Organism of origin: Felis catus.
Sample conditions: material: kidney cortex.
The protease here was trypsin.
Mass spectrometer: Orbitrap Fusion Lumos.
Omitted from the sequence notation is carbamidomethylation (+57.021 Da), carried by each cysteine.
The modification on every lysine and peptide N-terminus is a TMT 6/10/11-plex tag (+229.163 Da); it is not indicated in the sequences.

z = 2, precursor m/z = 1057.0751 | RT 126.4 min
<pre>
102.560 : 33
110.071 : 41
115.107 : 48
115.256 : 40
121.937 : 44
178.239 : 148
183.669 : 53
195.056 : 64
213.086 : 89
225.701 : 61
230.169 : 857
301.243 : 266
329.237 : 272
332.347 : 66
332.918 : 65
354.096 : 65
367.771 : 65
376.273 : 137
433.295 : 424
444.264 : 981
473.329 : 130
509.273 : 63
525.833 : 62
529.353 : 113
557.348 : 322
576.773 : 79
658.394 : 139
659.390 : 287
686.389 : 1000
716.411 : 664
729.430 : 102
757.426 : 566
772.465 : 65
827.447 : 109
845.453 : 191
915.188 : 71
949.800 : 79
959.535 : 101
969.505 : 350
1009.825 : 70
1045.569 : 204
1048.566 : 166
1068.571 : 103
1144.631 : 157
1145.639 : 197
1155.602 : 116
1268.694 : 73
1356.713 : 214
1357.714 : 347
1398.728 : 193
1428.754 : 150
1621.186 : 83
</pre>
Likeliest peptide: VDIEAPDVSLEGPEGK (0.50); VDLEAPDVSLEGPEGK (0.50)
What each peak is for the first candidate: 213.09 [internal PD], 230.17 [cleaved tag], 301.24 [a1], 329.24 [b1], 376.27 [y1], 433.30 [y2], 444.26 [b2], 529.35 [a3], 557.35 [b3], 658.39 [a4], 659.39 [y4], 686.39 [b4], 716.41 [y5], 729.43 [a5], 757.43 [b5], 827.45 [y6-H2O], 845.45 [y6], 969.51 [b7], 1045.57 [y8], 1048.57 [prec-NH3 2+], 1068.57 [b8], 1144.63 [y9], 1145.64 [y9 13C], 1155.60 [b9], 1268.69 [b10], 1356.71 [y11], 1357.71 [y11 13C]